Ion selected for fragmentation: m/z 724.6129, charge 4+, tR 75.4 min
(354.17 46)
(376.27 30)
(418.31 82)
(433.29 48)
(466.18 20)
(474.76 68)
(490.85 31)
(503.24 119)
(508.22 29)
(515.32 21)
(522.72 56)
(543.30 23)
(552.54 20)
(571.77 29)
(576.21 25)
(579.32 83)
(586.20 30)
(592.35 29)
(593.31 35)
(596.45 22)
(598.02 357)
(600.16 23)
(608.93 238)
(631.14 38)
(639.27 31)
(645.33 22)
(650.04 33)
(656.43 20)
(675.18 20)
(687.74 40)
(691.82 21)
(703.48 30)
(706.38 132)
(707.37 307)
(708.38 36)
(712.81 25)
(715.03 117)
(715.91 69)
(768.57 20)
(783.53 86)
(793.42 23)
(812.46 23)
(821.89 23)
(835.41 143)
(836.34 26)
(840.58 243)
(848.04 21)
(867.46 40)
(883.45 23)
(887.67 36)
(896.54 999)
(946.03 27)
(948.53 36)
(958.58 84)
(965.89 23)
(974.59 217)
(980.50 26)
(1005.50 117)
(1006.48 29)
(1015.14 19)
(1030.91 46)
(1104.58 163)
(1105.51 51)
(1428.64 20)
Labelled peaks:
376.27  y(1) +K[TMT6plex]
433.29  y(2) +G
593.31  y(3) +C[Carbamidomethyl]
867.46  y(5) +C[Carbamidomethyl]N
980.50  y(6) +L
490.85  y(6)++
608.93  y(8)++ +VH
1428.64  y(10) +PD
715.03  y(10)++
783.53  y(11)++ +H
848.04  y(12)++ +E
896.54  y(13)++ +P
598.02  y(13)+++
946.03  y(14)++ +V
974.59  y(15)++ +G
508.22  b(2) +[TMT6plex]-DY
579.32  b(3) +A
835.41  b(5) +QQ
418.31  b(5)++
948.53  b(6) +I
1005.50  b(7) +G
503.24  b(7)++
1104.58  b(8) +V
840.58  b(13)++
958.58  b(15)++ +VH
707.37  y(4) or b(4)
836.34  b(5) 13C
1006.48  b(7) 13C
1105.51  b(8) 13C
Candidates:
1. [TMT6plex]-DYAQQIGVPEHPDVHLC[Carbamidomethyl]NC[Carbamidomethyl]GK[TMT6plex] 0.99
Chemical formula: C119[13C]8H197N33[15N]2O38S2; Calculated mass: 2894.4209 Da; Precursor mass error: +0.5 ppm; Bond coverage: 15 of 20; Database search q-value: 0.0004; Stretches of unproven order: D1-Y2, P12-D13, V14-H15, C17-N18

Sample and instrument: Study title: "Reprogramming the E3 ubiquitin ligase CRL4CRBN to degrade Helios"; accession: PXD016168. organism=Homo sapiens. Experimental condition: run type: fraction series; strain: Jurkat; material: cells; health: T-cell acute lymphoblastic leukemia cell line; time: 4 hours; tmt channels: vehicle (DMSO) x3, ALV1 1 µM, ALV2 1 µM; fraction: 2. The peptides result from digestion with trypsin. Instrument: Orbitrap Fusion Lumos (fragmentation by CID). MS2 resolution: low (0.5 m/z tolerance).